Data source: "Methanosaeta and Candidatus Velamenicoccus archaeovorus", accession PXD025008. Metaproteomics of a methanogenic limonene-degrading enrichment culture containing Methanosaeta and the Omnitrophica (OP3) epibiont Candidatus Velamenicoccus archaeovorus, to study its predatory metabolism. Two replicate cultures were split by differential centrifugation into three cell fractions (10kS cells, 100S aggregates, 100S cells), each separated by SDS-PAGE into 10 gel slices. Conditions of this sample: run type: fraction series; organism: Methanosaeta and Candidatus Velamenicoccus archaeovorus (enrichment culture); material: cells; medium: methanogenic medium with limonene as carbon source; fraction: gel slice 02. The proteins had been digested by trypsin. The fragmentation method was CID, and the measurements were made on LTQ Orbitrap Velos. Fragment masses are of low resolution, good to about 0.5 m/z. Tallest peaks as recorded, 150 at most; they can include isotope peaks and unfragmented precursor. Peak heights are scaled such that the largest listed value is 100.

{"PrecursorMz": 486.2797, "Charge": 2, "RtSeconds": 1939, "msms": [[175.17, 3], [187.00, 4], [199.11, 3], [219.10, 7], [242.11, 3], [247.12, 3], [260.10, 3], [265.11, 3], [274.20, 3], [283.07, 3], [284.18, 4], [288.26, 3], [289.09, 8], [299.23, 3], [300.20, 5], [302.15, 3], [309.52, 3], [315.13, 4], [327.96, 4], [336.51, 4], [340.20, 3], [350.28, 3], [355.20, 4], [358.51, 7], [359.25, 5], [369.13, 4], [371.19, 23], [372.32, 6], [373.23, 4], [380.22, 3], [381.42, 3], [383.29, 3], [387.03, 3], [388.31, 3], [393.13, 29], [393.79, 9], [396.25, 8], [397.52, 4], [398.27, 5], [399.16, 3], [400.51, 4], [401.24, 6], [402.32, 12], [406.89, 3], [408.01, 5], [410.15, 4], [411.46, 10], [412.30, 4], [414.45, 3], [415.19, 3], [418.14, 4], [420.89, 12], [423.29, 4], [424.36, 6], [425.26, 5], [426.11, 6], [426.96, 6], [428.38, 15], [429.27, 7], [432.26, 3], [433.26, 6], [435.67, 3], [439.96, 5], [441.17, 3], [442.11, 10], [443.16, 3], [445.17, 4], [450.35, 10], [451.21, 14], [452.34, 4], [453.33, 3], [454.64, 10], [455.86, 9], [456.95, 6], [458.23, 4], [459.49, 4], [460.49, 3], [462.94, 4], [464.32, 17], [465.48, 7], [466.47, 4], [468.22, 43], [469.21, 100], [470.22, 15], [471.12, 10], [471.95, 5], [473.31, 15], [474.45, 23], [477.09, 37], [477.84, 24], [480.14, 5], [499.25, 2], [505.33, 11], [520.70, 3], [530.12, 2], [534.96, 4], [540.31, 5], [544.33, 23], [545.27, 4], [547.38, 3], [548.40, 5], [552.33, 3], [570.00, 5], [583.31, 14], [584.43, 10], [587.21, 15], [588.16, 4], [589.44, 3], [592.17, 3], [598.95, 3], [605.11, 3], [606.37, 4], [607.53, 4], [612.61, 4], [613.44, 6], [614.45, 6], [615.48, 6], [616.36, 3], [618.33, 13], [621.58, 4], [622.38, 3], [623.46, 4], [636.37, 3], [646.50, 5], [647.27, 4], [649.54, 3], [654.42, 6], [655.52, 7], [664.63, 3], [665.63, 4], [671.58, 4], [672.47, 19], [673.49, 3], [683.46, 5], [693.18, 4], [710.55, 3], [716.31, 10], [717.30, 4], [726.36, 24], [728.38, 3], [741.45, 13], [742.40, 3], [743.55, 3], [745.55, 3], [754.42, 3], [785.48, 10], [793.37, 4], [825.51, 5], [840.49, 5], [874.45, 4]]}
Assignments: 289.09 -> y(3); 402.32 -> y(4); 473.31 -> y(5); 544.33 -> y(6); 672.47 -> y(7); 785.48 -> y(8); 300.20 -> b(3); 428.38 -> b(4); 499.25 -> b(5); 683.46 -> b(7); 754.42 -> b(8); 825.51 -> b(9); 552.33 -> b(6)-H2O; 477.09 -> precursor-H2O 2+; 545.27 -> y(6) 13C; 673.49 -> y(7) 13C
Sequence: ADIQAALAAK
Confidence: 99%
Modifications: none; Monoisotopic mass: 970.5447 Da; Precursor mass error: +0.1 ppm; Intensity explained: 16%; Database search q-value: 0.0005; Order not fixed by the main ion series: A1-D2